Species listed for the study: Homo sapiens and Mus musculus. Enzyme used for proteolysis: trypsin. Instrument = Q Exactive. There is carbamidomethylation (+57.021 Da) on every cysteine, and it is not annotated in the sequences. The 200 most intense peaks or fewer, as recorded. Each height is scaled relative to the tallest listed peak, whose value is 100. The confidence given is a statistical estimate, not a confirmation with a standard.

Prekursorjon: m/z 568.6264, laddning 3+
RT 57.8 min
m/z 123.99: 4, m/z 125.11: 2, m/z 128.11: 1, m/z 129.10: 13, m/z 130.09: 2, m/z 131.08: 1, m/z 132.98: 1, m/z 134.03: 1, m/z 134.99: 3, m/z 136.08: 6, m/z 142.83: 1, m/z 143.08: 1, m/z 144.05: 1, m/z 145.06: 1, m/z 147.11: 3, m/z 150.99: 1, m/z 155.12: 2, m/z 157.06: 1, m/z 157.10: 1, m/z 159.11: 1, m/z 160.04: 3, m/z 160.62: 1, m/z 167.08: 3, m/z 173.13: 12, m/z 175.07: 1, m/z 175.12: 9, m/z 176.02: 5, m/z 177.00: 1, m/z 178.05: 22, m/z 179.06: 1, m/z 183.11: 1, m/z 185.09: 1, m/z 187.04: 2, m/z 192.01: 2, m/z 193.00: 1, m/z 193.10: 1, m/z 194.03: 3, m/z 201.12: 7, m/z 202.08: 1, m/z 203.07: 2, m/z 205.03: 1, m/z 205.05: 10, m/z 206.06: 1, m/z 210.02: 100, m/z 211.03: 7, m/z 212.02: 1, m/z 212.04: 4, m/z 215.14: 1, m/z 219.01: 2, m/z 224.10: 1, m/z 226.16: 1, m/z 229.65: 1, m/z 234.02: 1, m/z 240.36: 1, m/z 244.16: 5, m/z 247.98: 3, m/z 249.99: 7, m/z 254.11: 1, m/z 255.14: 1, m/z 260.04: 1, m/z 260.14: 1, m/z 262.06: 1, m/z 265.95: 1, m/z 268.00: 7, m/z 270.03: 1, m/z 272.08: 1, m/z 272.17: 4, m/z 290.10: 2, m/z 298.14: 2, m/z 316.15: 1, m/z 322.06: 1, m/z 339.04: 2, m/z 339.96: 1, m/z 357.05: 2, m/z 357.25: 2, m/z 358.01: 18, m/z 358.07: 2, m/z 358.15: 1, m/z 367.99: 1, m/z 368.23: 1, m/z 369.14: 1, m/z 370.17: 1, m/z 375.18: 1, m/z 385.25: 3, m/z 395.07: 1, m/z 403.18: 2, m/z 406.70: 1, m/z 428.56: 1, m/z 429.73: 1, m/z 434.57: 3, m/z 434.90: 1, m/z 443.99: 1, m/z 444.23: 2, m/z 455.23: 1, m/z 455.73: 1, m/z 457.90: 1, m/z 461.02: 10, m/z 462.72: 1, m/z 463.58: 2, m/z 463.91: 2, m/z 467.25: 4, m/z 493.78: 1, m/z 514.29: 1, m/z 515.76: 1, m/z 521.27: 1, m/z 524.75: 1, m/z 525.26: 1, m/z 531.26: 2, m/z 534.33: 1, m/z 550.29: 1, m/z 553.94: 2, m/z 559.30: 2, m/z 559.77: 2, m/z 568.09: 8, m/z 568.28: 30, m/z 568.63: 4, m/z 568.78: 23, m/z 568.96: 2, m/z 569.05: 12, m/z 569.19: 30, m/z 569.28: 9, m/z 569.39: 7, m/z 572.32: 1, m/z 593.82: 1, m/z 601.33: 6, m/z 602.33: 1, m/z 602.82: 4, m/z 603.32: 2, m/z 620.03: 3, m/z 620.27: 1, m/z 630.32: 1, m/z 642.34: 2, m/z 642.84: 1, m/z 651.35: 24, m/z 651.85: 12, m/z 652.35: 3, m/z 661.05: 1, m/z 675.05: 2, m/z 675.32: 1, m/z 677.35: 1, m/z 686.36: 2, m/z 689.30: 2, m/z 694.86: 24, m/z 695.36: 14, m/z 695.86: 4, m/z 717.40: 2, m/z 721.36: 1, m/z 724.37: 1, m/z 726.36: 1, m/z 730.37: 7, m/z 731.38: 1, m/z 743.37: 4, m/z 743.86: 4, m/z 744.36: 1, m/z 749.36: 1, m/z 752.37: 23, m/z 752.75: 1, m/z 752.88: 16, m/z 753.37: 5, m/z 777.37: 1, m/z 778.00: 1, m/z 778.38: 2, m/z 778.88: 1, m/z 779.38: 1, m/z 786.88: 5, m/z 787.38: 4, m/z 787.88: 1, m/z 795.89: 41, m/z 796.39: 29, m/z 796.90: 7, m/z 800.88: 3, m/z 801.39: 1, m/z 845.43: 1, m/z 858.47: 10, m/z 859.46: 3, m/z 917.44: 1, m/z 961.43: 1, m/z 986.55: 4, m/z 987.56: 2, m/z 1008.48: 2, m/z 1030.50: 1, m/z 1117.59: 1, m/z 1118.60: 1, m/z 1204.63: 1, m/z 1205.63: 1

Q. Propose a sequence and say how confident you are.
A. LSDSPSMKKESELPR (almost certain, 99%)

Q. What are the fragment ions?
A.
173.13 a(2)
175.12 y(1)
183.11 b(2)-H2O
201.12 b(2)
255.14 y(2)-NH3
272.08 int. SDS-H2O
272.17 y(2)
290.10 int. SDS
298.14 b(3)-H2O
316.15 b(3)
368.23 y(3)-NH3
375.18 a(4)
385.25 y(3)
403.18 b(4)
429.73 y(7)++
444.23 int. PSMK
463.58 y(12)+++
463.91 y(12)+++ M+1
493.78 y(8)++
514.29 y(4)
550.29 y(9)-H2O++
568.63 precursor+++
568.96 precursor+++ M+1
572.32 int. PSMKK
593.82 y(10)-H2O++
601.33 y(5)
602.33 y(5) M+1
602.82 y(10)++
603.32 y(10)++ M+1
642.34 y(11)-H2O++
642.84 y(11)-H2O++ M+1
651.35 y(11)++
651.85 y(11)++ M+1
652.35 y(11)++ M+2
694.86 y(12)++
695.36 y(12)++ M+1
695.86 y(12)++ M+2
730.37 y(6)
731.38 y(6) M+1
743.37 y(13)-H2O++
743.86 y(13)-NH3++
744.36 y(13)-NH3++ M+1
752.37 y(13)++
752.88 y(13)++ M+1
753.37 y(13)++ M+2
786.88 y(14)-H2O++
787.38 y(14)-H2O++ M+1
787.88 y(14)-H2O++ M+2
795.89 y(14)++
796.39 y(14)++ M+1
796.90 y(14)++ M+2
858.47 y(7)
986.55 y(8)
987.56 y(8) M+1
1117.59 y(9)
1204.63 y(10)
1205.63 y(10) M+1